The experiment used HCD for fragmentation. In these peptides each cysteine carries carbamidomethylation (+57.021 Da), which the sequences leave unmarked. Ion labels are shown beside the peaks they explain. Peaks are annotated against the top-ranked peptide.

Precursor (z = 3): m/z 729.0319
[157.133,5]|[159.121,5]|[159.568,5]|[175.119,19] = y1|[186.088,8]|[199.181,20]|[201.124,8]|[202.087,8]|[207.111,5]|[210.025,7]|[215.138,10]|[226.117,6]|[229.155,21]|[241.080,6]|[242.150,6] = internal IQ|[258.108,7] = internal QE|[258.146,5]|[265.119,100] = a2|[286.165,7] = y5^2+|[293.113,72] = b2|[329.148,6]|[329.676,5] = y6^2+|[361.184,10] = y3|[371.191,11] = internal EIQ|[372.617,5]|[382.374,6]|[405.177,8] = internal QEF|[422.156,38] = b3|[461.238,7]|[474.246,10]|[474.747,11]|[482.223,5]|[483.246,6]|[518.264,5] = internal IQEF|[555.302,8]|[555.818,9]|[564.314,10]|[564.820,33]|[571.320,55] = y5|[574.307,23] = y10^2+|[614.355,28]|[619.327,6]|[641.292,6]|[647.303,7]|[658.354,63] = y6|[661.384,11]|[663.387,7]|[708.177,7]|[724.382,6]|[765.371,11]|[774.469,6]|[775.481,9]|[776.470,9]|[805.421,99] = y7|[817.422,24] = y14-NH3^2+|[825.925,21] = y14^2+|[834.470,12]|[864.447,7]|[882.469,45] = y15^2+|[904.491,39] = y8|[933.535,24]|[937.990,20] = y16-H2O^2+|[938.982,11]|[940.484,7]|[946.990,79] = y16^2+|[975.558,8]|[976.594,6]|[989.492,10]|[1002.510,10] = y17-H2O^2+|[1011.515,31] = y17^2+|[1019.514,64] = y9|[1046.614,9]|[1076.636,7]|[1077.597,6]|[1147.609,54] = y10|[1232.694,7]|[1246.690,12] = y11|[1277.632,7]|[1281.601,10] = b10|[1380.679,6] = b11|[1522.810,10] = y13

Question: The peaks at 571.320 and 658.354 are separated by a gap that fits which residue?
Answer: The separation is 87.034, consistent with serine (S) at residue mass 87.032.

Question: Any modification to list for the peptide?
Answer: No.

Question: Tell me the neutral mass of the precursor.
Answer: That works out to 2184.074 Da: (m/z − 1.00728) × 3.

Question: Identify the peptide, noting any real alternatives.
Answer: YEEIQEFVKDVFSPIGER
ID confidence: 99%
Other possibilities: none

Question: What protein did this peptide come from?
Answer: Puromycin-sensitive aminopeptidase (NPEPPS, P55786), residues 672 to 689.

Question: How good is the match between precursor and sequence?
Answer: m/z (calc) = 729.0319; error = 0.0 ppm.